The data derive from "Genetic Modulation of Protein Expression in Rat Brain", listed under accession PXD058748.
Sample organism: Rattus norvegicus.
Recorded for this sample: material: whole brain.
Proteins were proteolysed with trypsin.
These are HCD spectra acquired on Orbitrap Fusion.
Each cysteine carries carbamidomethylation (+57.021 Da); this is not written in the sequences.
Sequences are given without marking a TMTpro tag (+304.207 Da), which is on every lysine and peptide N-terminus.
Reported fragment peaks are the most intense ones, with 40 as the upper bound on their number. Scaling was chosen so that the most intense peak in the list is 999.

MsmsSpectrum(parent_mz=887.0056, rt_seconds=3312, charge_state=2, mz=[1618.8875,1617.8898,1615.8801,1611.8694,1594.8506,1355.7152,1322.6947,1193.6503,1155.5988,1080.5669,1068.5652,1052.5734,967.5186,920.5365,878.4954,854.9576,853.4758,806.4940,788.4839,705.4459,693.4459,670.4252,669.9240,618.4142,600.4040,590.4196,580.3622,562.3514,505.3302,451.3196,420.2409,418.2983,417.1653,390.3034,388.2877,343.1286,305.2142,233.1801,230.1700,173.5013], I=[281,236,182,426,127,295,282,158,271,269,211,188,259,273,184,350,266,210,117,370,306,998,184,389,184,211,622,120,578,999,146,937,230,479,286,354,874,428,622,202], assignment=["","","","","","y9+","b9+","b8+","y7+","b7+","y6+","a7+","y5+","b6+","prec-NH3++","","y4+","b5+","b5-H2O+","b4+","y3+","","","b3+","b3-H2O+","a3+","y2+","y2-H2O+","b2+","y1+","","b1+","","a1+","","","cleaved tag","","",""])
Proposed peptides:
1. LSLSTNCIEK, probability 0.99
Modified residues: only the fixed ones
Elemental formula: C64[13C]14H135N15[15N]4O24S
Precursor error: -1.8 ppm
Share of listed intensity explained: 64%
Observed mass: 1771.997 Da
Order not fixed by the main ion series: none